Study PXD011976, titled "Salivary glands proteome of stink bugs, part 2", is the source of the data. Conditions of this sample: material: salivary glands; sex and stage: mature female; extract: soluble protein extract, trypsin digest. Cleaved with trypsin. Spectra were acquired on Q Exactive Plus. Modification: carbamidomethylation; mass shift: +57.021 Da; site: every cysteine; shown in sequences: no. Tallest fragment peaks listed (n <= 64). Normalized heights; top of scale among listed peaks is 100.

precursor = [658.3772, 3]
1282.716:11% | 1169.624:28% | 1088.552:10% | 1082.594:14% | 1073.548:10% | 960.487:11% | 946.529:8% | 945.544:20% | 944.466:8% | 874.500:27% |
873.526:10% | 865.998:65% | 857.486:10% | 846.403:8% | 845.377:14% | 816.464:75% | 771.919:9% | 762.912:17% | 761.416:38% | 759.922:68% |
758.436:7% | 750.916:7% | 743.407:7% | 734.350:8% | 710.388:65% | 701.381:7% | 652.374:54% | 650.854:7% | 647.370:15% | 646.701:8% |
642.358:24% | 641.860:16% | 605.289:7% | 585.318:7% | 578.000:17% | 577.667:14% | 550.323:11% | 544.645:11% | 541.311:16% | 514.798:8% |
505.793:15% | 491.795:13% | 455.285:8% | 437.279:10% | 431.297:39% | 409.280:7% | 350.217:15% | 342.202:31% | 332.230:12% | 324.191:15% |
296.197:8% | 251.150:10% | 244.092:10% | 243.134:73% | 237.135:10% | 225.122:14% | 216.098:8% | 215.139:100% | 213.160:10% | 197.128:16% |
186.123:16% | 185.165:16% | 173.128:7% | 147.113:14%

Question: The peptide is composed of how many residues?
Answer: Residue count: 18.

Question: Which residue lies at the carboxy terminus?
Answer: Lysine [K].

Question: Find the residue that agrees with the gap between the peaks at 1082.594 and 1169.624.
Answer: The gap is 87.030, which matches serine (S), residue mass 87.032.

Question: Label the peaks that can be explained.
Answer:
- y1, 147.113
- int. LV-CO, 185.165
- int. GK, 186.123
- int. LV, 213.160
- a2, 215.139
- int. NT, 216.098
- b2-H2O, 225.122
- int. VH, 237.135
- b2, 243.134
- int. HL, 251.150
- y6++, 324.191
- y3, 332.230
- b3, 342.202
- int. IVH, 350.217
- y4, 431.297
- b4-H2O, 437.279
- b4, 455.285
- b9-H2O++, 505.793
- b9++, 514.798
- b10-H2O++, 541.311
- y15+++, 544.645
- b10++, 550.323
- y16+++, 577.667
- y16+++ isotope, 578.000
- y11++, 585.318
- y12++, 641.860
- y12++ isotope, 642.358
- y6, 647.370
- prec-H2O+++, 652.374
- y13-H2O++, 701.381
- y13++, 710.388
- y7-H2O, 743.407
- y14-H2O++, 750.916
- y14++, 759.922
- y7, 761.416
- b14-H2O++, 762.912
- b14++, 771.919
- y15++, 816.464
- y16++, 865.998
- b8-H2O, 873.526
- y8, 874.500
- y9, 945.544
- y10, 1082.594
- y11, 1169.624
- y12, 1282.716

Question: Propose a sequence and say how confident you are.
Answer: ELVIVHLSHALNTDVGKK
Chance of being right: 0.99